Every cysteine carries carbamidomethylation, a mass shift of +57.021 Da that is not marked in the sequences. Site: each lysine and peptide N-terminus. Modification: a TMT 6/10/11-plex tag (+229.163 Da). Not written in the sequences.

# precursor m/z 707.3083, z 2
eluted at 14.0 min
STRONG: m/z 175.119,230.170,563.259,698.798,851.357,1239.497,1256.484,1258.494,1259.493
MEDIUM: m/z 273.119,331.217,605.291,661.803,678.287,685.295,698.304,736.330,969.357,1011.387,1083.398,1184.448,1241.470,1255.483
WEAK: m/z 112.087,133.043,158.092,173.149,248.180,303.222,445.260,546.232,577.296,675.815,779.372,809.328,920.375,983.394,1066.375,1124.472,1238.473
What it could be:
- TNCMDCLDR [99%]
PTMs: only the fixed ones
Molecular formula: C51[13C]4H93N16[15N]O20S3
Precursor error: -2.0 ppm
Share of listed intensity explained: 69%
Cleavages seen: 8 of 8
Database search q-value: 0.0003
Ion assignments:
| m/z | ion |
|---|---|
| 175.119 | y1 |
| 563.259 | y4 |
| 678.287 | y5 |
| 809.328 | y6 |
| 969.357 | y7 |
| 1083.398 | y8 |
| 331.217 | b1 |
| 445.260 | b2 |
| 605.291 | b3 |
| 736.330 | b4 |
| 851.357 | b5 |
| 1011.387 | b6 |
| 1124.472 | b7 |
| 1239.497 | b8 |
| 158.092 | y1-NH3 |
| 273.119 | y2-NH3 |
| 546.232 | y4-NH3 |
| 1066.375 | y8-NH3 |
| 303.222 | a1 |
| 577.296 | a3 |
| 983.394 | a6 |
| 698.304 | precursor-H2O²⁺ |
| 698.798 | precursor-NH3²⁺ |
| 112.087 | R-NH3 immonium |
| 133.043 | C(cam) immonium |
| 230.170 | tag ion |

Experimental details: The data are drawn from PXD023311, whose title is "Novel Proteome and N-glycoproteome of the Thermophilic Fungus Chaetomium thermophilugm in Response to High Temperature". Sample species: Thermochaetoides thermophila. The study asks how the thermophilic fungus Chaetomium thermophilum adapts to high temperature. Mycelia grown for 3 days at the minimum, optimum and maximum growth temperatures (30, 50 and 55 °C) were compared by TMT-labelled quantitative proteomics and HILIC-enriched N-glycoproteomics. Sample details: strain: CGMCC 3.17990; material: mycelium; medium: CCM medium; time: 3 days growth; temperature: 30, 50 and 55 °C mixed in one TMT set; fraction: 6. Digestion: trypsin. Measured on Q Exactive Plus (HCD).